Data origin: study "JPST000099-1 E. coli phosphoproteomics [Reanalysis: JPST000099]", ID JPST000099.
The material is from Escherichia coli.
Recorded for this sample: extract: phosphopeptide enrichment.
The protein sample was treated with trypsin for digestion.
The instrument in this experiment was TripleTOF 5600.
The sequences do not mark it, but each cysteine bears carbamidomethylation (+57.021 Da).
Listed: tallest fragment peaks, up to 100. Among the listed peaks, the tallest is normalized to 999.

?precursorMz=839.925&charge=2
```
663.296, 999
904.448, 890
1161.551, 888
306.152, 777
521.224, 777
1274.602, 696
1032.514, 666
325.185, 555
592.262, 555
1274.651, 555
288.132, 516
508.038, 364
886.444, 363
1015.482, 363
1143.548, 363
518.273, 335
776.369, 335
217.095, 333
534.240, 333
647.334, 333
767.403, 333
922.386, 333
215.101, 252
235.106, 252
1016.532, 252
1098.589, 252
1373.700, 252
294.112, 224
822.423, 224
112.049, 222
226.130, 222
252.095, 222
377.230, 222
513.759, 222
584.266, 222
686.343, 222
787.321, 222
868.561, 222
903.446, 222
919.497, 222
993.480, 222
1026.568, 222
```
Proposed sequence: FSAVLEQGAIAAGSDDK
Match probability: 0.99
Other contenders: none in contention
Mods: none
Elemental formula: C72H115N19O27
Calculated mass: 1677.8210 Da
Intensity explained: 56%
Bond coverage: 10 of 16
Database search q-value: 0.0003
Measured neutral mass: 1677.835 Da
Fragment assignments: 217.095: b2-H2O, 235.106: b2, 288.132: b3-H2O, 521.224: y5, 592.262: y6, 647.334: b6, 663.296: y7, 776.369: y8, 886.444: b9-NH3, 903.446: b9, 904.448: y10, 1015.482: y11-NH3, 1016.532: b10, 1032.514: y11, 1143.548: y12-H2O, 1161.551: y12, 1274.602: y13, 1373.700: y14